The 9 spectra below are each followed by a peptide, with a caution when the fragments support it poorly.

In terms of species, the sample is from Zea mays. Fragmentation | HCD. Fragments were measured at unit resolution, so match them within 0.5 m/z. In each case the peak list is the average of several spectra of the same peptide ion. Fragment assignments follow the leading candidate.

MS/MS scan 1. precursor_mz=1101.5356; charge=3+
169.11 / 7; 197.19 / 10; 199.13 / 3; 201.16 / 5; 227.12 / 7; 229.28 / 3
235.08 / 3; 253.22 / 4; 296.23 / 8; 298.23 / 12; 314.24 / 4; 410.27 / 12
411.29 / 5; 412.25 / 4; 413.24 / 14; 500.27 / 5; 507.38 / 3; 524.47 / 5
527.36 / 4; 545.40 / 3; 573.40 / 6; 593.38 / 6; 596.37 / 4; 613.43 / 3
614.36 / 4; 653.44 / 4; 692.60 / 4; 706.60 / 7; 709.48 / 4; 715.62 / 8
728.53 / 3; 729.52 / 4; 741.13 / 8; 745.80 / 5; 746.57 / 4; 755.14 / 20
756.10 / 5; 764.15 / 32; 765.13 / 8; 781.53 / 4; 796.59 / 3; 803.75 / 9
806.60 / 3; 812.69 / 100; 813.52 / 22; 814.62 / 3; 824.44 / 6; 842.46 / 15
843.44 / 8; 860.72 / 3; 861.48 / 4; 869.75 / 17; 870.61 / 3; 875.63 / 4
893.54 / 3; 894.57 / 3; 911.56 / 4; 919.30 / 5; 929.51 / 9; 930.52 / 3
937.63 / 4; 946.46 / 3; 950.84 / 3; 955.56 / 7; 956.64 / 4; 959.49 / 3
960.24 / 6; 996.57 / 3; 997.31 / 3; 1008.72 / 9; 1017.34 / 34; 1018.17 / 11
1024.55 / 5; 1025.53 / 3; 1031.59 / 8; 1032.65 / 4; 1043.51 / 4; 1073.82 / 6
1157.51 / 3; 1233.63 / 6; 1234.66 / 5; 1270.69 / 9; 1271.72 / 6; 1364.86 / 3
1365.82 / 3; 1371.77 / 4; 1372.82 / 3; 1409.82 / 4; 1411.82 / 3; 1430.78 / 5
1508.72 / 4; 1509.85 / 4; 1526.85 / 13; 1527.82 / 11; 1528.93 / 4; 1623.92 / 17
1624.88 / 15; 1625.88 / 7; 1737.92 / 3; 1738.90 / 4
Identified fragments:
y_17++	812.69
y_21++	1017.34
y_16++	764.15
y_17+	1623.92
y_18++	869.75
y_17+ isotope	1624.88
b_9+	842.46
b_4+	413.24
y_16+	1526.85
b_3-H2O+	298.23
y_16+ isotope	1527.82
b_13+	1270.69
b_10+	929.51
y_15++	715.62
b_9+ isotope	843.44
y_11+	1031.59
y_13+	1233.63
y_22++	1073.82
b_9-H2O+	824.44
b_13+ isotope	1271.72
y_19++	919.30
b_11-H2O+	1024.55
a_2+	201.16
y_13+ isotope	1234.66
y_11+ isotope	1032.65
y_9+	781.53
b_19++	937.63
b_10-H2O+	911.56
y_8+	653.44
y_7+	596.37
y_2+	253.22
y_18+ isotope	1738.90
b_2+	229.28
b_7+	728.53
b_12+	1157.51
y_10+	894.57
y_18+	1737.92
b_10+ isotope	930.52
b_6+	613.43
b_11-H2O+ isotope	1025.53
Proposed sequence: EVSPEADGGSLDIPVVNPPPVSDHIQGGGGATHP, probability 0.99
Modified residues: none
Order taken from the database: E1-V2, S3-P4, E5-A6, L11-D12, P14-V15, P20-V21, S22-D23, G28-T32, H33-P34

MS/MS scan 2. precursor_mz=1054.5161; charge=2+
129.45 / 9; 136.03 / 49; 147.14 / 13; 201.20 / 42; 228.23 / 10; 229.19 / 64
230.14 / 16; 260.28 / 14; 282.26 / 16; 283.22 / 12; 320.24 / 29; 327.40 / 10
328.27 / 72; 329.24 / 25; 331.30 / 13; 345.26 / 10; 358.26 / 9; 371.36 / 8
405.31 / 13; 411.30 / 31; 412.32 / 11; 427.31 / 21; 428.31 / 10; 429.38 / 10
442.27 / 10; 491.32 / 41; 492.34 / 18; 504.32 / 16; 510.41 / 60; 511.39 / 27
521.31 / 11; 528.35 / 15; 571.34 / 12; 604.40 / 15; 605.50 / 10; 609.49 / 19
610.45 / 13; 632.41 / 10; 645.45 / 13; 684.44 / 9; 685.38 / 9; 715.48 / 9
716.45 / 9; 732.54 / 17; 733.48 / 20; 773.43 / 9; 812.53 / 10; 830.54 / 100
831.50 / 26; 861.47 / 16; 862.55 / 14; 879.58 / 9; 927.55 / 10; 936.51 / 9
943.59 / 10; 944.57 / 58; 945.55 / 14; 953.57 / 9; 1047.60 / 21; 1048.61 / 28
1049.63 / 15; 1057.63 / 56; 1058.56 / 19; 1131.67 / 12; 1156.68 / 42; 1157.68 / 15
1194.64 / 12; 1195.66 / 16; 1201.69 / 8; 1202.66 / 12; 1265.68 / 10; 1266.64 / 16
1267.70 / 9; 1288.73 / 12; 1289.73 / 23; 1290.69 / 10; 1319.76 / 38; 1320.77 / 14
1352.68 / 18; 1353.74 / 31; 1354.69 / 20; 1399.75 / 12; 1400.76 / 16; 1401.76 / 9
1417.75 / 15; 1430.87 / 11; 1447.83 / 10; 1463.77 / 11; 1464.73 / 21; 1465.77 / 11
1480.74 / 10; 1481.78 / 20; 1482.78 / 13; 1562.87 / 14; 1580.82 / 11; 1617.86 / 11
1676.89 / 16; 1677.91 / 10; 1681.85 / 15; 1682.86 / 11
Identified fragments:
b_3+	328.27
b_2+	229.19
b_5-H2O+	510.41
a_2+	201.20
y_4+	491.32
y_12+	1353.74
y_9+	1048.61
b_5-H2O+ isotope	511.39
y_13-NH3+	1464.73
b_4+	427.31
y_12+ isotope	1354.69
y_13+	1481.78
y_6+	733.48
b_6-H2O+	609.49
y_4+ isotope	492.34
y_10+	1195.66
y_11+	1266.64
y_5+	604.40
y_9+ isotope	1049.63
y_15+	1681.85
b_5+	528.35
y_2+	260.28
y_7+	862.55
y_3+	331.30
y_13+ isotope	1482.78
y_1+	147.14
y_13-NH3+ isotope	1465.77
y_14+	1580.82
b_15+	1617.86
y_15+ isotope	1682.86
y_13-H2O+	1463.77
y_6-H2O+	715.48
y_11+ isotope	1267.70
Proposed sequence: DLVVTVQSAM(ox)GEEQ(deam)IC(cam)ALK, probability 0.70 / DLVVTVQ(deam)SAM(ox)GEEQIC(cam)ALK, probability 0.25
The peaks do not settle the modification site.
Protein: Eukaryotic translation initiation factor 5A (TIF5A, P80639)
Position in protein: 137-155

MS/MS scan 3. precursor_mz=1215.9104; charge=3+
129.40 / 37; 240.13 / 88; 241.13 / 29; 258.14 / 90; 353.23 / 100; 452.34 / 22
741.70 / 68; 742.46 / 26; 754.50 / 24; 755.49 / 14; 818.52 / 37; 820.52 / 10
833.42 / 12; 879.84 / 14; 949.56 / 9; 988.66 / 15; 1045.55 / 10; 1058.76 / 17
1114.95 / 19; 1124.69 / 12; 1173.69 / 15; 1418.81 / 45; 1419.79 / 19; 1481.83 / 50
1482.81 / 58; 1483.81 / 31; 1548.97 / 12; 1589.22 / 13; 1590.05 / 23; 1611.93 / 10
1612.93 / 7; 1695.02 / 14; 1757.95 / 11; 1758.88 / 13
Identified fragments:
b_3-H2O+	353.23
b_2+	258.14
b_2-H2O+	240.13
y_13++	741.70
y_13+	1481.83
b_13+	1418.81
y_7+	818.52
b_28++	1590.05
b_4-H2O+	452.34
b_13+ isotope	1419.79
y_19++	1114.95
y_30++	1695.02
y_15++	879.84
y_31++	1758.88
y_28++	1589.22
y_30-H2O+++ or y_30-NH3+++	1124.69
y_15+	1757.95
Proposed sequence: EQLVDGQSNSNFVLELDFEPFNASFPRPSM(ox)SK, probability 0.90
Modified residues: oxidation on M30
Protein: Sucrose synthase 1 (SH-1, P04712)
Position in protein: 117-148
Order taken from the database: L3-V4, D5-V13, L14-D17, F18-E19, P20-F25, P26-P28, S29-K32

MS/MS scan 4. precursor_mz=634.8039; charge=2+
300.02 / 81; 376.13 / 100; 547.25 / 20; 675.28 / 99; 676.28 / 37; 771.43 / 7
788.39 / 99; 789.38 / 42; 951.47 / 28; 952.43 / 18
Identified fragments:
y_3+	376.13
y_7+	788.39
y_6+	675.28
b_3-H2O+	300.02
y_7+ isotope	789.38
y_6+ isotope	676.28
y_8+	951.47
y_8+ isotope	952.43
y_7-NH3+	771.43
Proposed sequence: DDSYLEAVTQK, probability 0.90
Modified residues: none
Order taken from the database: D1-S3, E6-V8, T9-K11

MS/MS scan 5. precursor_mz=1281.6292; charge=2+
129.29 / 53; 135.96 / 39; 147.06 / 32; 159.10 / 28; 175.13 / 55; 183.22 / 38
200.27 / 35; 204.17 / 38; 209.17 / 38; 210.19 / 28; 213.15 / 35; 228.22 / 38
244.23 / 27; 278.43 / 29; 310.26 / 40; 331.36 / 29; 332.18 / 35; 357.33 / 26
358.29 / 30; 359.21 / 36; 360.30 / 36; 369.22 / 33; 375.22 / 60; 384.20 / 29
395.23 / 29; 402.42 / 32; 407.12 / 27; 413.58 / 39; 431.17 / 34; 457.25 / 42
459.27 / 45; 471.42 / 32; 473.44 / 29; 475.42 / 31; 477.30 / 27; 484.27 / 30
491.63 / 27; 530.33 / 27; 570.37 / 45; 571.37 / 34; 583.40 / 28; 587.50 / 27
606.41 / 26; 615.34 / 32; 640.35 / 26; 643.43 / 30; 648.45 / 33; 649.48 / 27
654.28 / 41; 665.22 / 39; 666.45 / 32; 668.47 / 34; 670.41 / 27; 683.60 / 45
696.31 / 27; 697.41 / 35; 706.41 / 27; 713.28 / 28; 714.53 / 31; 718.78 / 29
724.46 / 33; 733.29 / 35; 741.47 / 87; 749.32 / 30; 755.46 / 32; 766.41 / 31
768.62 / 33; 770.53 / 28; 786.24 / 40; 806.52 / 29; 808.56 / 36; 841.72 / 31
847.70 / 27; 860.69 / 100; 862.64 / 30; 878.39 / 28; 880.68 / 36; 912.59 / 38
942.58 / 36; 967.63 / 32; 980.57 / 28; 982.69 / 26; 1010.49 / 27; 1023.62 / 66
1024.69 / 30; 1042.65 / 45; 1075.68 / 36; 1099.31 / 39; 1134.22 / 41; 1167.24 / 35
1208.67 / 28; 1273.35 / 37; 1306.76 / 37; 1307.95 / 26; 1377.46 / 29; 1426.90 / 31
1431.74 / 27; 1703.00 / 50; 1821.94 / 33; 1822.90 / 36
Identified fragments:
y_8+	860.69
b_7+	741.47
y_9+	1023.62
b_5+	570.37
b_4+	457.25
b_3+	310.26
b_2+	209.17
y_16+ isotope	1822.90
y_2-H2O+	200.27
b_7-NH3+	724.46
y_16+	1821.94
y_6+	648.45
b_9+	967.63
y_1+	147.06
y_4+	402.42
y_9+ isotope	1024.69
y_3+	331.36
b_22++	1208.67
b_14++	770.53
Proposed sequence: AHTFLGNPENESEIYPDFVAIAK, probability 0.99
Modified residues: none
Protein: Acetolactate synthase 2, chloroplastic (ALS2, Q41769)
Position in protein: 552-574
Order taken from the database: A1-H2, G6-N7, P8-E9, N10-I14, P16-D17, F18-V19, I21-A22

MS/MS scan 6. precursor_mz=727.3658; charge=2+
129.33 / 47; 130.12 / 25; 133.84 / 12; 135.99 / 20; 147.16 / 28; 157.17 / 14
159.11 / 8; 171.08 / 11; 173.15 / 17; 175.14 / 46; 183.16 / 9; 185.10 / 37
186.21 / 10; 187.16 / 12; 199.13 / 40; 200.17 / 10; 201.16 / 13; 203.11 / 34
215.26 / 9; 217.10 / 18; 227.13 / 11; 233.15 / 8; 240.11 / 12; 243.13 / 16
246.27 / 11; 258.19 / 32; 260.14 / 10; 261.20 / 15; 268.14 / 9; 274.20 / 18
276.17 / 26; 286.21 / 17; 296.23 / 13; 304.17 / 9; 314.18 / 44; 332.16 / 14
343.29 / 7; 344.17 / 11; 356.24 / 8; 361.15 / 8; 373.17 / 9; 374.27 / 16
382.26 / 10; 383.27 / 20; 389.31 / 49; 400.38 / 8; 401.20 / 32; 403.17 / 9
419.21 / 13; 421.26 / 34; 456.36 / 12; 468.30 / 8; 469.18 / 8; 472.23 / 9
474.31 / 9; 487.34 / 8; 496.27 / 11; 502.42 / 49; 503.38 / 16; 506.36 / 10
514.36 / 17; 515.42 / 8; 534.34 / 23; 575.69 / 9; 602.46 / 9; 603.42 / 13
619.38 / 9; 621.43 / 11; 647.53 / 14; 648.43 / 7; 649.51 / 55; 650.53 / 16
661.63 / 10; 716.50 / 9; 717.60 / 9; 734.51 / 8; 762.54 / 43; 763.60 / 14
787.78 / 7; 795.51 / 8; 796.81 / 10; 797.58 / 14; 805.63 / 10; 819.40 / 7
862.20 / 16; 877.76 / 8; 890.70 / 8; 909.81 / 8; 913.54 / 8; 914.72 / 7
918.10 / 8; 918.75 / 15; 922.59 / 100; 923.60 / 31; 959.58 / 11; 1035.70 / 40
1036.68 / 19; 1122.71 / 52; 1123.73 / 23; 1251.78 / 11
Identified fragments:
y_7+	922.59
y_5+	649.51
y_9+	1122.71
y_3+	389.31
y_4+	502.42
a_2+	175.14
b_3-H2O+	314.18
y_6+	762.54
y_8+	1035.70
b_2-H2O+	185.10
b_2+	203.11
b_4-H2O+	401.20
y_2-H2O+	258.19
y_7+ isotope	923.60
y_1+	147.16
y_2+	276.17
y_9+ isotope	1123.73
y_8+ isotope	1036.68
b_5-H2O+	514.36
y_5+ isotope	650.53
y_4+ isotope	503.38
b_3+	332.16
y_6+ isotope	763.60
b_4+	419.21
y_10+	1251.78
a_3+	304.17
Proposed sequence: DSESLC(cam)LFLLEK, probability 0.99
Modified residues: carbamidomethylation on C6
Order taken from the database: D1-S2

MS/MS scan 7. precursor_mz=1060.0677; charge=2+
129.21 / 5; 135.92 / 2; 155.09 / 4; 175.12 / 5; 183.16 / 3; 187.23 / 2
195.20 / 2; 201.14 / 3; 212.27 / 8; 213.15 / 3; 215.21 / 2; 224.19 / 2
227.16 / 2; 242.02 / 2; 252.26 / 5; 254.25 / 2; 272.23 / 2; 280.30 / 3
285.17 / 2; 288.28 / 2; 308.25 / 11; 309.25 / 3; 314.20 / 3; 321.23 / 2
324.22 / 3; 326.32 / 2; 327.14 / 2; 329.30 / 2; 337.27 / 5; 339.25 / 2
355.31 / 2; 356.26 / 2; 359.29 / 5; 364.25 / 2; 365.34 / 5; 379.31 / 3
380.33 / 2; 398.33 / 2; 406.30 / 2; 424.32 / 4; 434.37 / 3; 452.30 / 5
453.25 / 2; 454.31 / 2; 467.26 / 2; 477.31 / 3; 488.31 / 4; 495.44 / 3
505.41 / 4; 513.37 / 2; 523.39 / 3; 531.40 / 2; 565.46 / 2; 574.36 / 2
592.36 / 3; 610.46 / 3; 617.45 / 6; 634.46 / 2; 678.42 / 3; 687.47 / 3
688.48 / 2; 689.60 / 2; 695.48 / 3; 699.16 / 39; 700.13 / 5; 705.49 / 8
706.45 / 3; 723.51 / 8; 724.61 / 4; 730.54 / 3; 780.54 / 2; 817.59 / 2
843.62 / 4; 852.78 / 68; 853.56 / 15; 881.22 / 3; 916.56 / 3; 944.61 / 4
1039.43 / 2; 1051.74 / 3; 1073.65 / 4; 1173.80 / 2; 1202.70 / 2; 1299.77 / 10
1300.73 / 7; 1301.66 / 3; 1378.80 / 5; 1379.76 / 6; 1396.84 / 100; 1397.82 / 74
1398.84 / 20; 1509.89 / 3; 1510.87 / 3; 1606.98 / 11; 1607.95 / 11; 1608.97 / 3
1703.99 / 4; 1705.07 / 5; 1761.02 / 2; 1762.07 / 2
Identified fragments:
y_12+	1396.84
y_12+ isotope	1397.82
y_15++	852.78
y_12++	699.16
y_14+	1606.98
y_14+ isotope	1607.95
y_11+	1299.77
b_8+	723.51
b_8-H2O+	705.49
y_11+ isotope	1300.73
y_5+	617.45
y_12-NH3+	1379.76
y_1+	175.12
y_12-H2O+	1378.80
y_4+	488.31
y_7+	843.62
y_8+	944.61
y_15+	1703.99
b_8+ isotope	724.61
y_9+	1073.65
y_6+	730.54
a_8+	695.48
b_6-H2O+	495.44
y_13+ isotope	1510.87
b_7-H2O+	592.36
y_13+	1509.89
b_7+	610.46
b_5-H2O+	398.33
b_3-H2O+	254.25
y_2+	288.28
y_10+	1202.70
b_3+	272.23
b_6+	513.37
Proposed sequence: ASLSGPPLPPEETLIEEAIR, probability 0.99
Modified residues: none
Order taken from the database: A1-L3, S4-G5, E17-A18

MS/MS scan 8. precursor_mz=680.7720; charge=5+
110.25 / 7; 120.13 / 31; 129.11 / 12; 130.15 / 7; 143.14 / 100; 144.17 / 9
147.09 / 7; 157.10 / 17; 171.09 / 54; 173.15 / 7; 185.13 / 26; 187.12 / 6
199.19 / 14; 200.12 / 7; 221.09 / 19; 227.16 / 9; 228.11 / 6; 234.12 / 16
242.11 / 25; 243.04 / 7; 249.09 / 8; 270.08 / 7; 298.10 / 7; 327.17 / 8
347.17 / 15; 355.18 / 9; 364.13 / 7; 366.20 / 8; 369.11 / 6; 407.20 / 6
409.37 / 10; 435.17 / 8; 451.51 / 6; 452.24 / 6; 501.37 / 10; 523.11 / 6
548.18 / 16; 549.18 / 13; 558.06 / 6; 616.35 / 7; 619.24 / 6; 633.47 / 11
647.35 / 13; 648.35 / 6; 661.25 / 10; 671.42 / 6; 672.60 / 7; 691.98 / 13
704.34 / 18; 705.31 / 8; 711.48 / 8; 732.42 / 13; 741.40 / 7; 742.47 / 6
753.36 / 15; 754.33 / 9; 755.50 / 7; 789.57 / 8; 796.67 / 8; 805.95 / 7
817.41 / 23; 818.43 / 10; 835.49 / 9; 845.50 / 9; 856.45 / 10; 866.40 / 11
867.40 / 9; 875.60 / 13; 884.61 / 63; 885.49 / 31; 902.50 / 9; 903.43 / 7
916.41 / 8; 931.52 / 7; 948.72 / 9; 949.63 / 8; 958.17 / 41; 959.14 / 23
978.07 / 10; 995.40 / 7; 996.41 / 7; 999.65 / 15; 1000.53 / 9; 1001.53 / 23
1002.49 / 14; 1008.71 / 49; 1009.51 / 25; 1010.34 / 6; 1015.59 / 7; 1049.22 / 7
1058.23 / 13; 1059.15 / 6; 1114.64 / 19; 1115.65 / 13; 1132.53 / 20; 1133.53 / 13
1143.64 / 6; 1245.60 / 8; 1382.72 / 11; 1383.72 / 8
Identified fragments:
a_2+	143.14
y_16++ or b_9-H2O+	884.61
b_2+	171.09
y_18++	1008.71
y_17++	958.17
imm(F)	120.13
b_3+	242.11
y_10+	1132.53
b_11+	1114.64
y_2+	234.12
y_7+	753.36
y_3+	347.17
y_10+ isotope	1133.53
y_12++	691.98
b_11+ isotope	1115.65
y_1-H2O+	129.11
y_8+	866.40
y_12+	1382.72
y_15++	856.45
b_9+	902.50
y_7+ isotope	754.33
b_4+	355.18
y_11+	1245.60
a_4+	327.17
y_1+	147.09
b_10+	1015.59
y_9+	995.40
y_14++	805.95
y_13++	741.40
Proposed sequence: AVALLPEHALVGLVTFGTQ(deam)VHLHELGFSDLSK, probability 0.98
Modified residues: deamidation on Q19
Order taken from the database: A1-V2, L5-A9, G12-V14, F16-G17, G26-D29

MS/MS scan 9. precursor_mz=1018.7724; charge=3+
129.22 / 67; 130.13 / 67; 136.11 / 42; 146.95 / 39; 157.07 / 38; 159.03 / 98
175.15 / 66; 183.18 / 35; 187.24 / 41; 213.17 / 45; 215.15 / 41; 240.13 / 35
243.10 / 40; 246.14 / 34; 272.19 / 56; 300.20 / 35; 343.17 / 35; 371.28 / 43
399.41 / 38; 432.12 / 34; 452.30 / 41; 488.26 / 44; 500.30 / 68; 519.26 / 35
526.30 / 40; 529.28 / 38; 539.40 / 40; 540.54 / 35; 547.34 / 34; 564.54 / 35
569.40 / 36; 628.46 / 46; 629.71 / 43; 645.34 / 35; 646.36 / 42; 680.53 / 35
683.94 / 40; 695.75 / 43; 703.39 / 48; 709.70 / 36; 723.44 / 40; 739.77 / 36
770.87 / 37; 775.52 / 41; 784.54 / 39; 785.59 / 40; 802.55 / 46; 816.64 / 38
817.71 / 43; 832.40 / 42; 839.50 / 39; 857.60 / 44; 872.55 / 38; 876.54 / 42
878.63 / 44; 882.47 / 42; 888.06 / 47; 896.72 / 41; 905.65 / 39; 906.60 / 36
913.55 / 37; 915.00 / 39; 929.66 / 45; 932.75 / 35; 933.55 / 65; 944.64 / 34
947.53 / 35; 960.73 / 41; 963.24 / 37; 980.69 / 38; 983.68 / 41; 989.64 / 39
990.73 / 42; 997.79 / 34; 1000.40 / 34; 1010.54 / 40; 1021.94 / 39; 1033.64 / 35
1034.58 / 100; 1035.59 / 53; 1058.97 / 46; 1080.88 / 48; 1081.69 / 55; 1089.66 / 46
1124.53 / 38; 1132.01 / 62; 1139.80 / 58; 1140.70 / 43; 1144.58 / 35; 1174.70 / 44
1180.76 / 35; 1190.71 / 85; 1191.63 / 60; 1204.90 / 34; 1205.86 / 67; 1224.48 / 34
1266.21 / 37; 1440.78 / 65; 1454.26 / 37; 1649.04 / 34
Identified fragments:
y_10+	1034.58
y_12+	1190.71
y_4+	500.30
y_1+	175.15
y_14+ or b_28++	1440.78
y_9+	933.55
y_12+ isotope	1191.63
y_22++	1139.80
y_10+ isotope	1035.59
y_6+	628.46
y_17++	857.60
imm(Y)	136.11
y_8+	832.40
b_6+	646.36
y_7+	775.52
y_3+	399.41
b_3+	246.14
b_5+	547.34
Proposed sequence: ASSDWVMTSMMNGTDSYGVTTGFGATSHR, probability 0.99
Modified residues: none
Order taken from the database: A1-S3, D4-W5, T8-N12, G13-Y17, G18-V19, G24-A25, S27-H28